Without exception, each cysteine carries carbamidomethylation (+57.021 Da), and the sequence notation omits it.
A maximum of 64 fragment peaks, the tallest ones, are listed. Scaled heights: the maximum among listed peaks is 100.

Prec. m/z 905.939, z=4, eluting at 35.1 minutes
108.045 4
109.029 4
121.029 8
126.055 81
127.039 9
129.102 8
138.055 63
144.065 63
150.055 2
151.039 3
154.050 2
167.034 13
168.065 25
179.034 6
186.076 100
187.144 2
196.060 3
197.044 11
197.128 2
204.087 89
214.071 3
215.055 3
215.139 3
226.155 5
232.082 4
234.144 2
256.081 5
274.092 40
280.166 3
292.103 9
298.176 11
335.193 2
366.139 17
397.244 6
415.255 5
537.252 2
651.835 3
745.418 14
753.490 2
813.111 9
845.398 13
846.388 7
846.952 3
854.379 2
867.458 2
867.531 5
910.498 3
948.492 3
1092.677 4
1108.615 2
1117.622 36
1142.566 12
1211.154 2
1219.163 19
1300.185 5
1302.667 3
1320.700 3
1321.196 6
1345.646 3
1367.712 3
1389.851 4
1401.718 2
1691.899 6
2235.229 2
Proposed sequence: ITTVKPINPKPSLPPNSDTSK with O-linked sugar of composition HexNAc3Hex3NeuAc1 (+1386.492 Da) (unlocalised), probability 90%
Matched peaks:
129.102  y1-H2O
138.055  oxonium HexNAc fragment
144.065  oxonium HexNAc fragment
168.065  oxonium HexNAc-2H2O
186.076  oxonium HexNAc-H2O
187.144  a2
197.128  b2-H2O
204.087  oxonium HexNAc
215.139  b2
226.155  KP internal
234.144  y2
274.092  oxonium NeuAc-H2O
292.103  oxonium NeuAc
298.176  b3-H2O
335.193  y3
366.139  oxonium HexHexNAc
397.244  b11(3+)
415.255  b4
537.252  y5
745.418  Y0(3+)
753.490  b7
813.111  Y1(3+)
845.398  y8
867.531  b8
910.498  y17(2+)
1092.677  b10
1117.622  Y0(2+)
1142.566  y11
1219.163  Y1(2+)
1367.712  y13
1389.851  b13
1691.899  y16

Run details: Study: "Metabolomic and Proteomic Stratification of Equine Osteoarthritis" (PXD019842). Sample: Equus caballus. Recorded for this sample: material: synovial fluid; extract: ProteoMiner depleted. Digest: trypsin. The mass spectrometer used for acquisition was Q Exactive.